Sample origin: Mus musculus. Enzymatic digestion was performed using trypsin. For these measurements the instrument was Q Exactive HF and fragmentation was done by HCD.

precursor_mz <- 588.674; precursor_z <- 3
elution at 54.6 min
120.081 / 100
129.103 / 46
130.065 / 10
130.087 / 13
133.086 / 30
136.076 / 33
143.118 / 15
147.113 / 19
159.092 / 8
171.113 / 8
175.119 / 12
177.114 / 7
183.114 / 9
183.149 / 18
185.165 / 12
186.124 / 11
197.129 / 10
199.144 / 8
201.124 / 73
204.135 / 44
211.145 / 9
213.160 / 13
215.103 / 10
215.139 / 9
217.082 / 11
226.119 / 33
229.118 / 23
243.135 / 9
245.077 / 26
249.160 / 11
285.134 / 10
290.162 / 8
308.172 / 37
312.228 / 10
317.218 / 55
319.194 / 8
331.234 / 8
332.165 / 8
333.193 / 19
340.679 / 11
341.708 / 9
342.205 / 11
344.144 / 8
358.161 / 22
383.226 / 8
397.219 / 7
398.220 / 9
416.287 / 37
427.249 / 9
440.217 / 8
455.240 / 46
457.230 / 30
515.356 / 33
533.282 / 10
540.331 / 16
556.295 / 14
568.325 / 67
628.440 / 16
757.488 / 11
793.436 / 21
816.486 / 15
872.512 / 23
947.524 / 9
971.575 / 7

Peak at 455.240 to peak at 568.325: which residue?
The gap comes to 113.085. The residue that fits is leucine or isoleucine (L/I), residue mass 113.084.

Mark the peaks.
120.081  imm(F)
129.103  y1-H2O
130.087  y1-NH3
143.118  a2
147.113  y1
171.113  b2
183.149  internal LP-CO
185.165  internal IV-CO
186.124  y2-H2O
199.144  internal VV
204.135  y2
211.145  internal LP
213.160  internal IV
215.103  internal VD
215.139  internal EI-CO
217.082  internal DE-CO
226.119  internal PQ
243.135  internal EI
245.077  internal DE
285.134  internal HF
290.162  b3-H2O
308.172  b3
312.228  internal IVV
317.218  y3
333.193  b6^2+
342.205  internal EIV
344.144  internal VDE
358.161  internal DEI
397.219  b7^2+
398.220  internal IHF
416.287  y4
427.249  a4
440.217  internal PQVD
455.240  b4
457.230  internal VDEI
515.356  y5
540.331  a5
568.325  b5
628.440  y6
757.488  y7
793.436  b7
872.512  y8
971.575  y9

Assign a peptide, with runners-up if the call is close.
GIHFLPQVDEIVVLGK
Estimated confidence: 99%
Competing matches: none

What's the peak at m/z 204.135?
The identity of the m/z 204.135 peak is y2: the last 2 residues (GK), charge 1+.

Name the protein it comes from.
ATP-binding cassette sub-family C member 2 (Abcc2, Q8VI47), residues 819 to 834 (not unique: other genes encoding it, 1).